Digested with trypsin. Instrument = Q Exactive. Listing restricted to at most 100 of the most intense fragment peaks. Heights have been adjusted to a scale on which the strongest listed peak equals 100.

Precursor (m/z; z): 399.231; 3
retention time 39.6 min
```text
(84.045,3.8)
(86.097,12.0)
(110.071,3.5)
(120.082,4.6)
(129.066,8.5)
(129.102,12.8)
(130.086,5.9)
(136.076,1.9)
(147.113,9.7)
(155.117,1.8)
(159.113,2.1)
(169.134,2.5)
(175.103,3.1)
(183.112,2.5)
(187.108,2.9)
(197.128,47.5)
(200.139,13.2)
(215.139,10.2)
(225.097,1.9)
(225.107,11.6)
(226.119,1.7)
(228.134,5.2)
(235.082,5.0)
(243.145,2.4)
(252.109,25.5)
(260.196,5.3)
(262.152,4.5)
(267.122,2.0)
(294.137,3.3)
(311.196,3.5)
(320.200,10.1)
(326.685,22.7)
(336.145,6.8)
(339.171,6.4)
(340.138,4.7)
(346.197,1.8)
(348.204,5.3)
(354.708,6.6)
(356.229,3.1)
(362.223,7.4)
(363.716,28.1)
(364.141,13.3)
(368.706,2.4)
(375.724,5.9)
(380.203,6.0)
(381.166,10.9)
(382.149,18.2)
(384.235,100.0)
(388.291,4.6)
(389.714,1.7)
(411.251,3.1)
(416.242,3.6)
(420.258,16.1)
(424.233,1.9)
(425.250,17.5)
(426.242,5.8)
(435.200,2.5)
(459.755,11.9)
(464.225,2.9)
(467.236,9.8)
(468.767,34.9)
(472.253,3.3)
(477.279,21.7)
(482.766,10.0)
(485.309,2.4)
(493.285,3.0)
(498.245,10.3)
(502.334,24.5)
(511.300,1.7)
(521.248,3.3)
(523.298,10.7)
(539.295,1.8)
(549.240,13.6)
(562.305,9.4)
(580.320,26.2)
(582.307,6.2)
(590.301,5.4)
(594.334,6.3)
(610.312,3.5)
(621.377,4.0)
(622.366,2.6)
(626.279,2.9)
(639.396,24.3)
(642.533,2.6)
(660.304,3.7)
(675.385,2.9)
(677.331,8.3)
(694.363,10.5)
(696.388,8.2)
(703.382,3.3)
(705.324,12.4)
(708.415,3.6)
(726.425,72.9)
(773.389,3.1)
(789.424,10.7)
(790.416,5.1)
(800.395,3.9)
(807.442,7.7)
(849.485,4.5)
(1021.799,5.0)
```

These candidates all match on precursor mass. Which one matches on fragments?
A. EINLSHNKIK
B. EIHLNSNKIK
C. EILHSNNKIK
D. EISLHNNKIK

Final answer: A, EINLSHNKIK. Matches (b and y ions) = 10 for A, 7 for B, 8 for C and 7 for D.

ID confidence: almost certain, 99%
Assignments: 84.045 -> immonium E-H2O | 86.097 -> immonium L/I | 110.071 -> immonium H | 129.102 -> y1-H2O | 130.086 -> y1-NH3 | 147.113 -> y1 | 215.139 -> a2 | 260.196 -> y2 | 320.200 -> y5++ | 354.708 -> y6-H2O++ | 356.229 -> internal NKI | 363.716 -> y6++ | 380.203 -> internal HNK | 388.291 -> y3 | 411.251 -> y7-H2O++ | 420.258 -> y7++ | 467.236 -> internal SHNK | 468.767 -> y8-NH3++ | 477.279 -> y8++ | 485.309 -> y4-NH3 | 493.285 -> internal HNKI | 502.334 -> y4 | 622.366 -> y5-NH3 | 639.396 -> y5 | 677.331 -> b6-NH3 | 708.415 -> y6-H2O | 726.425 -> y6